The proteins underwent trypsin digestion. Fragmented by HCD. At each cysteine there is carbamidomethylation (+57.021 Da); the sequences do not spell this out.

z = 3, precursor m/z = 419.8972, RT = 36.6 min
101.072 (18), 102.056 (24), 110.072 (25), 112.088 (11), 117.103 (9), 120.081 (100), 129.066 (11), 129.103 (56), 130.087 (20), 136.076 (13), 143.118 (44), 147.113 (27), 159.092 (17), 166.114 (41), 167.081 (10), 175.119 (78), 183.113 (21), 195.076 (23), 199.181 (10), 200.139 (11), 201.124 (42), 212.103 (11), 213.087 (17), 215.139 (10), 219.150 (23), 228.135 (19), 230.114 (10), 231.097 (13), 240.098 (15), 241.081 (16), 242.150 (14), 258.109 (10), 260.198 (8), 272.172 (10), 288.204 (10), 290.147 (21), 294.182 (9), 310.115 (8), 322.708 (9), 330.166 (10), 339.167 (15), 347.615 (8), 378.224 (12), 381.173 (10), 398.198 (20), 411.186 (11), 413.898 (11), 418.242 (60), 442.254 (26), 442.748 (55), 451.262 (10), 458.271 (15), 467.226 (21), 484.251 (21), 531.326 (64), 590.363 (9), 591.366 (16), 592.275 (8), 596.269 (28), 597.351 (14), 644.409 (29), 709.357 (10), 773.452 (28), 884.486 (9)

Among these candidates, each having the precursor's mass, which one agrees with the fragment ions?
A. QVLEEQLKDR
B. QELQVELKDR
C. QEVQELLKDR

The answer is C. b and y ions that find a matching peak: 5 for A, 5 for B and 9 for C.

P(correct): 99%
Annotation:
101.072	a1
102.056	imm. E
112.088	imm. R-NH3
175.119	y1
200.139	internal VQ-CO
228.135	internal VQ
230.114	a2
240.098	b2-H2O
241.081	b2-NH3
258.109	b2
290.147	y2
322.708	y5^2+
339.167	b3-H2O
378.224	y6-H2O^2+
413.898	precursor-H2O^3+
418.242	y3
442.254	y7-H2O^2+
442.748	y7-NH3^2+
451.262	y7^2+
467.226	b4-H2O
531.326	y4
596.269	b5-H2O
644.409	y5
709.357	b6-H2O
773.452	y6
884.486	y7-NH3